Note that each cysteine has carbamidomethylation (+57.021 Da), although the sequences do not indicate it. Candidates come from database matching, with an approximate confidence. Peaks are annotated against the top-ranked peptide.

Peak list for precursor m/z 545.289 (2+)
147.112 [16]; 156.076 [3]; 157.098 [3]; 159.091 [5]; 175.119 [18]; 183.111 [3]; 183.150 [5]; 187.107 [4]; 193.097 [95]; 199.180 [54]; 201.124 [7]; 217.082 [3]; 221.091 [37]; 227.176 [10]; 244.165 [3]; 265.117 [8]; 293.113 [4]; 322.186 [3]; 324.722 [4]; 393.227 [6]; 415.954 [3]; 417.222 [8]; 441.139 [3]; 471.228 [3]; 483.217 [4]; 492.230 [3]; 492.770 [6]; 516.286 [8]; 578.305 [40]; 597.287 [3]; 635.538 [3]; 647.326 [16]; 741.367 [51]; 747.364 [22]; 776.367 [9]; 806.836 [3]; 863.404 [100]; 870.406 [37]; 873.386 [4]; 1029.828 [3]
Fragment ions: 175.119 = y1, 199.180 = a2, 227.176 = b2, 417.222 = y3, 516.286 = y4, 647.326 = y5, 776.367 = y6, 863.404 = y7
Suggested sequence: LLSEMVQNR
Estimated confidence: 99%
Modifications: none | Chemical formula: C45H80N14O15S | Calculated mass: 1088.5648 Da | Explained intensity: 36% | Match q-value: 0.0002 | Source protein: Exportin-7 (xpo-7, Q18476) | Residues: 780-788 | Measured neutral mass: 1088.563 Da

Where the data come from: The origin of the sample is Caenorhabditis elegans. Recorded for this sample: material: whole worm lysate, RNA bait pulldown; time: gravid adult; medium: NGM plates with E. coli HB101. Digestion: trypsin. Instrument: Q Exactive. Multiply charged fragments may be listed at their singly charged m/z, since the data were charge-deconvoluted.